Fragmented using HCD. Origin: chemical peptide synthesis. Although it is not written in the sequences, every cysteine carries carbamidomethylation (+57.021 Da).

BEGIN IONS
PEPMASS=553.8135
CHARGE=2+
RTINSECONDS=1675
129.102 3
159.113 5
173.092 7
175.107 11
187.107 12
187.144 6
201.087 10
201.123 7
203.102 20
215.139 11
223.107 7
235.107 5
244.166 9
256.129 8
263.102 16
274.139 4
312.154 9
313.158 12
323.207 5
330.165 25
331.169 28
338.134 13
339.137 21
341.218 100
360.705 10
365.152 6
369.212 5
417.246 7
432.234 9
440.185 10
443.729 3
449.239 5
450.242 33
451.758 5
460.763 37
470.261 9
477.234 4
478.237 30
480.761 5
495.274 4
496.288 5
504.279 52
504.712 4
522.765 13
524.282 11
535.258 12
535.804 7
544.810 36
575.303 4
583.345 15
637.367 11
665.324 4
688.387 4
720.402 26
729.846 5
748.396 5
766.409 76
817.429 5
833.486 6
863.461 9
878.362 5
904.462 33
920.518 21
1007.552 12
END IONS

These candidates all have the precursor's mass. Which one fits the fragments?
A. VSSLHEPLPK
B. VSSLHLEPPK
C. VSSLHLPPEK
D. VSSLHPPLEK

(B)

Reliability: secure, 99%
Matched peaks:
* 341.22 = y3
* 766.41 = b7
* 504.28 = y9(2+)
* 460.76 = y8(2+)
* 544.81 = p-18(2+)
* 720.40 = y6
* 920.52 = y8
* 583.35 = y5
* 1007.55 = y9
* 187.11 = b2
* 637.37 = b6
* 524.28 = b5
* 360.71 = y6(2+)
* 244.17 = y2
* 432.23 = b8(2+)
* 470.26 = y4
* 863.46 = b8
* 256.13 = b3-18
* 417.25 = y7(2+)
* 201.12 = int. SL
* 833.49 = y7
* 323.21 = y3-18
* 369.21 = b4-18
* 480.76 = b9(2+)
* 496.29 = a5
* 159.11 = a2
* 451.76 = y8-18(2+)
* 748.40 = b7-18
* 274.14 = b3
* 495.27 = y9-18(2+)
* 129.10 = y1-18